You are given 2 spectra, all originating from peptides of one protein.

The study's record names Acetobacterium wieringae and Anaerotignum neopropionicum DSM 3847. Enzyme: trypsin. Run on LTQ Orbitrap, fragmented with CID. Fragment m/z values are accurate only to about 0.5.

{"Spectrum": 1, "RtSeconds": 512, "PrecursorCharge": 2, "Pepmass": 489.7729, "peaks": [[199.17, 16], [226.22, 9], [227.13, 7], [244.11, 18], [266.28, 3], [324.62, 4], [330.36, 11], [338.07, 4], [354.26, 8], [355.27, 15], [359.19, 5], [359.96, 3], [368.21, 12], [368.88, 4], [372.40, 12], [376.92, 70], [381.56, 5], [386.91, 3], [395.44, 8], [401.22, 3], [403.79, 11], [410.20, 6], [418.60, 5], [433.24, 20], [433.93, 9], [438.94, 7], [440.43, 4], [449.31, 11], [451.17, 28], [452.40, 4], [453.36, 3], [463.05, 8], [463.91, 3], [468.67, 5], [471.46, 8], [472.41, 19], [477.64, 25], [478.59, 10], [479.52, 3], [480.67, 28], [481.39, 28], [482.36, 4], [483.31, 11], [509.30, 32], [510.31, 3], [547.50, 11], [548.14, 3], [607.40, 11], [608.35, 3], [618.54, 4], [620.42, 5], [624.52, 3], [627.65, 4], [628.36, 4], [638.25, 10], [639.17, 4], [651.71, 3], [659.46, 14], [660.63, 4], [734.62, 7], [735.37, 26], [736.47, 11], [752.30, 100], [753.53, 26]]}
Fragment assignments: 244.11 is y2 +PK, 372.40 is y3 +Q, 509.30 is y4 +H, 638.25 is y5 +E, 752.30 is y6 +N, 376.92 is y6^2, 433.24 is y7^2 +I, 607.40 is b5, 735.37 is b6 +Q, 226.22 is y2-H2O, 354.26 is y3-H2O, 355.27 is y3-NH3, 199.17 is a2, 480.67 is precursor-H2O^2, 510.31 is y4 iso1, 608.35 is b5 iso1, 639.17 is y5 iso1, 736.47 is b6 iso1
Peptide matches:
1. LINEHQPK (0.99)

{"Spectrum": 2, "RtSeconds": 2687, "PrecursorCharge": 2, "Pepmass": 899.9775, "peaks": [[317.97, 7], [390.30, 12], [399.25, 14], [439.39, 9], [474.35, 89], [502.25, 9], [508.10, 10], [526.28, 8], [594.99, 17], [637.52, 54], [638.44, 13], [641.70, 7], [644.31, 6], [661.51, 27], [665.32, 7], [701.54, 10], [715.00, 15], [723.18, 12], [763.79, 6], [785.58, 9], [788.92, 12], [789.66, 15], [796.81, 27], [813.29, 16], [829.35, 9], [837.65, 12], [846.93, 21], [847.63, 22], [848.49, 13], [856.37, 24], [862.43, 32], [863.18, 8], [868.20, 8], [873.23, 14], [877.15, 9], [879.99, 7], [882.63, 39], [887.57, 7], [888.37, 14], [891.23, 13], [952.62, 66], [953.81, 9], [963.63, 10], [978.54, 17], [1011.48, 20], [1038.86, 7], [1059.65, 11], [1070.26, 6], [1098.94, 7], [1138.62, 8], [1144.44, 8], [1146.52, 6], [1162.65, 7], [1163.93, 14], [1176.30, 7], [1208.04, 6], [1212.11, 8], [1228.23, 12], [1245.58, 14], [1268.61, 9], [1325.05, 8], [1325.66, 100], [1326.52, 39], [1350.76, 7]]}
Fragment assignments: 474.35 is y5, 637.52 is y6 +Y, 847.63 is y8 +PL, 1138.62 is y10 +KY, 661.51 is b6, 789.66 is b7 +K, 952.62 is b8 +Y, 1162.65 is b10 +PL, 1325.66 is b11 +Y, 862.43 is b15^2, 1350.76 is y12-H2O, 891.23 is precursor-H2O^2, 638.44 is y6 iso1, 848.49 is y8 iso1, 953.81 is b8 iso1, 1326.52 is b11 iso1
Peptide matches:
1. VAFLTEKYPLYPGLMG (0.99)

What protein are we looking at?
Serine hydroxymethyltransferase (glyA, A0A5D0WWH9, Acetobacterium wieringae).

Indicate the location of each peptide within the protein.
LINEHQPK (160-167), VAFLTEKYPLYPGLMG (398-413).

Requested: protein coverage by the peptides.
Residue count: 24 covered of 413 total (6%).